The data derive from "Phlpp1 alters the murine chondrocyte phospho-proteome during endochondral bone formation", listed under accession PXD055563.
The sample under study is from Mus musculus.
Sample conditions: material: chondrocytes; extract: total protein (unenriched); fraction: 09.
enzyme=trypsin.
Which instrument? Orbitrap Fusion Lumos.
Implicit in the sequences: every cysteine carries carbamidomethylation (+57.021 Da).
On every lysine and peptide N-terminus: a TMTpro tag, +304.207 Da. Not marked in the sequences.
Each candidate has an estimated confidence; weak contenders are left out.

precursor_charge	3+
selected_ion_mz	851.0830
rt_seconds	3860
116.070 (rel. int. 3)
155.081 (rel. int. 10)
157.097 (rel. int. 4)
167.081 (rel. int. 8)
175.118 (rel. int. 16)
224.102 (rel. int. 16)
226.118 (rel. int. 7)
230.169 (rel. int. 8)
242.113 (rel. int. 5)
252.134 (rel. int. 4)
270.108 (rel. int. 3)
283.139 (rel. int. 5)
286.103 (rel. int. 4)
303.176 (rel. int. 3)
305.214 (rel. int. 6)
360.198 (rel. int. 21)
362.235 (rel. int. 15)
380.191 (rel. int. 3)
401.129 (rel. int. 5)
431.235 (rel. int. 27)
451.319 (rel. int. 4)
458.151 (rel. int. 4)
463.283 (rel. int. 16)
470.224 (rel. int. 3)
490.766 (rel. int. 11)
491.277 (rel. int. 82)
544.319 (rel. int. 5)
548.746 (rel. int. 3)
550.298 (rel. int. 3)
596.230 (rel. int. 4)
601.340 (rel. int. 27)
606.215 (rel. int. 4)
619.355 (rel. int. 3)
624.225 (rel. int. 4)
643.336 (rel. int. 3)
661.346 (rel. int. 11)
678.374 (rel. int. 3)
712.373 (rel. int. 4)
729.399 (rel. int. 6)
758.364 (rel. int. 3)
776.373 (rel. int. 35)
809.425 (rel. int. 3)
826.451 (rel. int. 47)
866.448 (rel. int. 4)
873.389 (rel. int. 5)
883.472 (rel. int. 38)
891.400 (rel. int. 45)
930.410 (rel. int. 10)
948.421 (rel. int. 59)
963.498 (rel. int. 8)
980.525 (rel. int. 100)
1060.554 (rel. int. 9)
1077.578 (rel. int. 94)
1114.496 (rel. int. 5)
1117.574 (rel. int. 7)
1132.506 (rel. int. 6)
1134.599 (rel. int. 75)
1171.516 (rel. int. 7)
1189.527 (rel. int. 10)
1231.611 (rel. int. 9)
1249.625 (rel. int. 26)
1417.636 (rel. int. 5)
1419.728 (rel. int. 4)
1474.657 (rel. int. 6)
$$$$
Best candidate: GEP[Oxidation]GDDGPSGLDGPPGPQGLAGQR
Assignment confidence: 0.75
Could also be: anything else - 0.25
Fragment ions: GP internal at 155.081, y1 at 175.118, GPS-18 internal at 224.102, PQ internal at 226.118, GPS internal at 242.113, GPP internal at 252.134, DGP internal at 270.108, GPQ internal at 283.139, P[Oxidation]GD internal at 286.103, y2 at 303.176, whole tag at 305.214, y3 at 360.198, b1 at 362.235, PGPQ internal at 380.191, P[Oxidation]GDD internal at 401.129, y4 at 431.235, P[Oxidation]GDDG internal at 458.151, a2 at 463.283, PSGLD internal at 470.224, y10^2 at 490.766, b2 at 491.277, y5 at 544.319, PGPQGL internal at 550.298, y6 at 601.340, b4-18 at 643.336, b4 at 661.346, y7-17 at 712.373, y7 at 729.399, b5-18 at 758.364, b5 at 776.373, y8-17 at 809.425, y8 at 826.451, y9-17 at 866.448, b6-18 at 873.389, y9 at 883.472, b6 at 891.400, b7-18 at 930.410, b7 at 948.421, y10-17 at 963.498, y10 at 980.525, y11-17 at 1060.554, y11 at 1077.578, b9-18 at 1114.496, y12-17 at 1117.574, b9 at 1132.506, y12 at 1134.599, b10-18 at 1171.516, b10 at 1189.527, y13-18 at 1231.611, y13 at 1249.625, b12 at 1417.636, y15 at 1419.728, b13 at 1474.657